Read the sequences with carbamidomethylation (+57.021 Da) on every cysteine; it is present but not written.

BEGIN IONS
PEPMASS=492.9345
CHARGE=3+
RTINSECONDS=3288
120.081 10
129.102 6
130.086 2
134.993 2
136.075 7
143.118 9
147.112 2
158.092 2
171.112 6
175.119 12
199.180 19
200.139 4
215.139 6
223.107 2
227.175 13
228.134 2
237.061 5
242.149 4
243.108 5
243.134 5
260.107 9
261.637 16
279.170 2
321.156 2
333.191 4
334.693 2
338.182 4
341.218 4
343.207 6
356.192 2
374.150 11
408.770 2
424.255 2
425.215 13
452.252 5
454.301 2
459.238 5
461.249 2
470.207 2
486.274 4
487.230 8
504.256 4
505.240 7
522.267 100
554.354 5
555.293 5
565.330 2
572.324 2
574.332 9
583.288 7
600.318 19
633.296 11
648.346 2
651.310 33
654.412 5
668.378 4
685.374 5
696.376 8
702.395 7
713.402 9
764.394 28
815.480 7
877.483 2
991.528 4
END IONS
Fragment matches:
| m/z | ion |
|---|---|
| 136.075 | Y immonium |
| 158.092 | y1-NH3 |
| 175.119 | y1 |
| 199.180 | a2 |
| 200.139 | NI-CO internal |
| 215.139 | LE-CO internal |
| 227.175 | b2 |
| 228.134 | NI internal |
| 243.108 | QN internal |
| 243.134 | LE internal |
| 260.107 | MQ internal |
| 261.637 | y4²⁺ |
| 321.156 | y2-NH3 |
| 338.182 | y2 |
| 341.218 | NIL internal |
| 356.192 | QNI internal |
| 374.150 | MQN internal |
| 425.215 | y3 |
| 486.274 | b4 |
| 487.230 | IMQN internal |
| 504.256 | y4-H2O |
| 505.240 | y4-NH3 |
| 522.267 | y4 |
| 572.324 | a5 |
| 583.288 | b5-NH3 |
| 600.318 | b5 |
| 633.296 | y5-H2O |
| 651.310 | y5 |
| 696.376 | b6-NH3 |
| 713.402 | b6 |
| 764.394 | y6 |
| 877.483 | y7 |
| 991.528 | y8 |
Call: LIMQNILEPSYR 0.99
Mods: none
Molecular formula: C66H109N17O19S
Cleavages seen: 9 of 11
Species: Homo sapiens
Residues the ladder does not order: M3-Q4

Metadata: The biological material was derived from Homo sapiens. The proteins had been digested by trypsin. Fragmentation: HCD.